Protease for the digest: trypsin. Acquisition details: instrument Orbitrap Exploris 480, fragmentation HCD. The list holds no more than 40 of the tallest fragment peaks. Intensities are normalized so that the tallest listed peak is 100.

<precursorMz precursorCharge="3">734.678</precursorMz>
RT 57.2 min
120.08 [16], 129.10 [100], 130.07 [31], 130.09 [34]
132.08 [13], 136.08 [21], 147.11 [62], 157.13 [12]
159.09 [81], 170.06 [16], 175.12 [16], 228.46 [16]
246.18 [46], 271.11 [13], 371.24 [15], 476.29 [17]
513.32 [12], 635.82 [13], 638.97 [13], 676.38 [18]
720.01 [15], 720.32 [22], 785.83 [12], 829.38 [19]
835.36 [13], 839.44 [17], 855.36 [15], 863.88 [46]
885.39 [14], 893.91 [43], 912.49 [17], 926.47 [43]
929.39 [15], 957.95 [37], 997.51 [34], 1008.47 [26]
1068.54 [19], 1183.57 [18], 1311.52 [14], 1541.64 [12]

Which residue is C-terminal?
Lysine, symbol K.

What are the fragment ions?
129.10,y1-H2O
159.09,Imm-W
147.11,y1
863.88,b13++
246.18,y2
893.91,y14++
957.95,y15++
130.09,y1-NH3
1008.47,y16++
136.08,Imm-Y
829.38,y13++
476.29,y4
929.39,b14++
855.36,b13-NH3++
885.39,y14-NH3++
635.82,y10++
638.97,y15+++

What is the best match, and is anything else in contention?
  WTKEEEETRQMYDMVVK (99%)